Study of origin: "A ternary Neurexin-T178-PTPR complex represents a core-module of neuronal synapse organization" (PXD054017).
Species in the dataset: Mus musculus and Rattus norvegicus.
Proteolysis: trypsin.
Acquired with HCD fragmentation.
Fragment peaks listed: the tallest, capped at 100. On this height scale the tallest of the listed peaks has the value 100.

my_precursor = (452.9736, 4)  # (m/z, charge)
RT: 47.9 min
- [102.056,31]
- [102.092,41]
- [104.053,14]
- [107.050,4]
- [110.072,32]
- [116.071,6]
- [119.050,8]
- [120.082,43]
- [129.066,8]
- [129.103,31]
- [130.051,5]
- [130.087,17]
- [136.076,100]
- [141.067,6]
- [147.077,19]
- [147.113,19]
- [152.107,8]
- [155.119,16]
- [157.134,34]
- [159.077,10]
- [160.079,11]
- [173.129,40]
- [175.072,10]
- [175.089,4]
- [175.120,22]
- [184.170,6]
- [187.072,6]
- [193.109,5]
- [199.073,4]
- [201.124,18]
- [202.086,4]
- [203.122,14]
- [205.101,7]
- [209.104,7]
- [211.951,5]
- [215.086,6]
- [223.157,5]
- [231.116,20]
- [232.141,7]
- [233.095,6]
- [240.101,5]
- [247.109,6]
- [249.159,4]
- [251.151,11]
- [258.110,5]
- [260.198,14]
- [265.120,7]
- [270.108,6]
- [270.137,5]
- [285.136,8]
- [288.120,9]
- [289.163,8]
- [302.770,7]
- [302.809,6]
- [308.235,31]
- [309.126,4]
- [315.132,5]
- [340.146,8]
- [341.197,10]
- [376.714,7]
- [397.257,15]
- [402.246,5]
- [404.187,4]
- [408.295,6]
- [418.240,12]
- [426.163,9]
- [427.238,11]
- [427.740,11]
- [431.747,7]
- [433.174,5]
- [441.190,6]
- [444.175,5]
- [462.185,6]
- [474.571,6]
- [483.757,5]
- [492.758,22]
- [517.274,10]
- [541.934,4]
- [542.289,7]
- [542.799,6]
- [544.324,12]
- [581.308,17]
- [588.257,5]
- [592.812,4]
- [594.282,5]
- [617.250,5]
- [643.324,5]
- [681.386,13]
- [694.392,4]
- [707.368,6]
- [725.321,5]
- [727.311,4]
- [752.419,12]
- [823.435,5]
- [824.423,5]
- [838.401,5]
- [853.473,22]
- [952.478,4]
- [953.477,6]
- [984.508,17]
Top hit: SSTGEYTVMTAHFHLK
Chance of being right: 0.99
Molecular formula: C80H121N21O25S
Precursor error: +5.0 ppm
Share of listed intensity explained: 47%
Backbone bonds with an ion: 12 of 15
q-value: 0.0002
Assignments: 147.113 is y1, 260.198 is y2, 397.257 is y3, 544.324 is y4, 681.386 is y5, 341.197 is y5²⁺, 752.419 is y6, 376.714 is y6²⁺, 853.473 is y7, 427.238 is y7²⁺, 984.508 is y8, 492.758 is y8²⁺, 542.289 is y9²⁺, 592.812 is y10²⁺, 175.072 is b2, 462.185 is b5, 129.103 is y1-H2O, 130.087 is y1-NH3, 483.757 is y8-H2O²⁺, 258.110 is b3-H2O, 315.132 is b4-H2O, 444.175 is b5-H2O, 147.077 is a2, 270.108 is int TGE-H2O, 288.120 is int TGE, 441.190 is int MTAH, 102.056 is imm. E, 104.053 is imm. M, 110.072 is imm. H, 120.082 is imm. F, 136.076 is imm. Y, 427.740 is y7²⁺+i